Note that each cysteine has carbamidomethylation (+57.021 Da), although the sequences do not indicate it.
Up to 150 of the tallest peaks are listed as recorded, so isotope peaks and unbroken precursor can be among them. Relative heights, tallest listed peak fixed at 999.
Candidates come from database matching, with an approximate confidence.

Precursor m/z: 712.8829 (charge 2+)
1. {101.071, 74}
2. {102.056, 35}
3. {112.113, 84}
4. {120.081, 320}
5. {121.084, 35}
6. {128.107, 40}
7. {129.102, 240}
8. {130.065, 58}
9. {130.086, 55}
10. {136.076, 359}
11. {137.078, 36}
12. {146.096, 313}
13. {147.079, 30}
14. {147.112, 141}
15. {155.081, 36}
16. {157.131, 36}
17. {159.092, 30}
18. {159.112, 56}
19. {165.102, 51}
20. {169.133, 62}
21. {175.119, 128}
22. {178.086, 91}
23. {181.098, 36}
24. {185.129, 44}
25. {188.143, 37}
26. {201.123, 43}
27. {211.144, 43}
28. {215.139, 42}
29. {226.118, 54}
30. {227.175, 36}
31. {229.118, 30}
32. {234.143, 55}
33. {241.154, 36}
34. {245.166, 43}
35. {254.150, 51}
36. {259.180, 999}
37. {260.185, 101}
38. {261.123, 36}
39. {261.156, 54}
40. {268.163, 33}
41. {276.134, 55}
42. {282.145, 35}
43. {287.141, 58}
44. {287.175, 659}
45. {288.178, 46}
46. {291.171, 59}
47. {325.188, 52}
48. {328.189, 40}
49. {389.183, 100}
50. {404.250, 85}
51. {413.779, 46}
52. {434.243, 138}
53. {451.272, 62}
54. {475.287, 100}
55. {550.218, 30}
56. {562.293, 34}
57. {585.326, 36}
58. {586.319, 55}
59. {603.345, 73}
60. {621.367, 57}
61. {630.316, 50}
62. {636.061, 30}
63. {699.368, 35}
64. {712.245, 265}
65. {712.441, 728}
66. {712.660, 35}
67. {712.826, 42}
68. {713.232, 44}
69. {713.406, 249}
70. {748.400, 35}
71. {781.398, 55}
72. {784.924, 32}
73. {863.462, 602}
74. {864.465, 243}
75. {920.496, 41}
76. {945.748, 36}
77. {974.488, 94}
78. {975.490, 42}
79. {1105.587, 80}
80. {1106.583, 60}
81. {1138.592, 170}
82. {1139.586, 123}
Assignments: [(147.112, "y1+ +K"), (234.143, "y2+ +S"), (404.250, "y4+ +GL"), (475.287, "y5+ +A"), (603.345, "y6+ +Q"), (863.462, "y8+ +PY"), (1138.592, "y10+ +FQ"), (287.175, "b2+ +[Delta:H(2)C(2)]-LF"), (434.243, "b3+ +F"), (129.102, "y1-H2O+"), (130.086, "y1-NH3+"), (586.319, "y6-NH3+"), (748.400, "y7-H2O+"), (974.488, "y9-NH3+"), (112.113, "a1+"), (259.180, "a2+"), (201.123, "internal LS"), (226.118, "internal QP"), (261.123, "internal PY"), (276.134, "internal FQ"), (389.183, "internal QPY"), (101.071, "imm(Q)"), (120.081, "imm(F)"), (136.076, "imm(Y)"), (121.084, "imm(F) M+1"), (137.078, "imm(Y) M+1"), (260.185, "a2+ M+1"), (288.178, "b2+ M+1"), (864.465, "y8+ M+1"), (975.490, "y9-NH3+ M+1"), (1139.586, "y10+ M+1")]
Interpretation: [Delta:H(2)C(2)]-LFFQPYQAGLSK
P(correct): 85%
Next best: n/a
PTMs: an acetaldehyde adduct on the N-terminus; Precursor mass error: +0.9 ppm; Matched intensity: 58%; Backbone bonds with an ion: 8 of 11; Taxon: Mus musculus; Residues whose order the peaks leave open: L1-F2, P5-Y6, G9-L10

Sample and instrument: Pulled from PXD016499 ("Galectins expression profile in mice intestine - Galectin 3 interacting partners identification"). The sample comes from Mus musculus. The sample: strain: C57BL/6; material: jejunum enterocytes. Proteolysis was carried out with trypsin. Peptide fragmentation: HCD.